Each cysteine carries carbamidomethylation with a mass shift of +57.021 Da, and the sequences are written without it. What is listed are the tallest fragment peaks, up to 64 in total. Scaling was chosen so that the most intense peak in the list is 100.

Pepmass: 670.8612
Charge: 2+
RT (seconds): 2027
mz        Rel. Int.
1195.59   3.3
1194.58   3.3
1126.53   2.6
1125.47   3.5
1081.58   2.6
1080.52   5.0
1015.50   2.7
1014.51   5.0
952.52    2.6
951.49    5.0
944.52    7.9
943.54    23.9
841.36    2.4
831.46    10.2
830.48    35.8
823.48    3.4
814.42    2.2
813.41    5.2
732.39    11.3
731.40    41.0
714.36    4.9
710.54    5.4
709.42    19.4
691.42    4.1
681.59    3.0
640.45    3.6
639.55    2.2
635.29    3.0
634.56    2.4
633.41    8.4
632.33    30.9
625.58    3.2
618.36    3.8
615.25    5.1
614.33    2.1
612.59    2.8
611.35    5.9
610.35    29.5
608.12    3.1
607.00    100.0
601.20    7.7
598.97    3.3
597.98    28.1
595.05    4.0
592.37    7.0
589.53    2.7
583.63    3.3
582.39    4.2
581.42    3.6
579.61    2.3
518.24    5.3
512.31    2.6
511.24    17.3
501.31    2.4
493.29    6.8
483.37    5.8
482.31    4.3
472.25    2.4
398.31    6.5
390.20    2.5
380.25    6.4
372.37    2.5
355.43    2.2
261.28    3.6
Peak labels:
261.28 y2 +NK
390.20 y3 +E
518.24 y4 +Q
632.33 y5 +N
731.40 y6 +V
830.48 y7 +V
943.54 y8 +L
472.25 y8^2
1014.51 y9 +A
607.00 y11^2 +PT
398.31 b5
511.24 b6 +L
610.35 b7 +V
709.42 b8 +V
823.48 b9 +N
951.49 b10 +Q
1080.52 b11 +E
1194.58 b12 +N
501.31 y4-NH3
614.33 y5-H2O
615.25 y5-NH3
714.36 y6-NH3
813.41 y7-NH3
597.98 y11-H2O^2
380.25 b5-H2O
493.29 b6-H2O
592.37 b7-H2O
691.42 b8-H2O
582.39 a7
512.31 b6 isotope
611.35 b7 isotope
633.41 y5 isotope
710.54 b8 isotope
732.39 y6 isotope
814.42 y7-NH3 isotope
831.46 y7 isotope
944.52 y8 isotope
952.52 b10 isotope
1015.50 y9 isotope
1081.58 b11 isotope
Call: GAPTALVVNQENK (high)
Molecular formula: C57H97N17O20
Monoisotopic mass: 1339.7096 Da
Error: -1.3 ppm
Share of listed intensity explained: 86%
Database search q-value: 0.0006
Organism: Pseudomonas putida
Neutral mass: 1339.708 Da
Order not shown by the fragments: G1-A2, P3-T4

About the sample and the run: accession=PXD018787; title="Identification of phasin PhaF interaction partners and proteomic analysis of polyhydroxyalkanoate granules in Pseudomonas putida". Species: Pseudomonas putida KT2440. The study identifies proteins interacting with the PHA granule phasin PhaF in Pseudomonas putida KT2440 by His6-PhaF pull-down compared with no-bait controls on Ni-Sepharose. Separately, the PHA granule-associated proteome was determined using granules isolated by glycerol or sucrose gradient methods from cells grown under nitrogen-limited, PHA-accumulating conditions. The proteins underwent trypsin digestion. MS2 spectra: CID, acquired on LTQ Orbitrap Velos. Expect fragment mass errors of up to 0.5 m/z.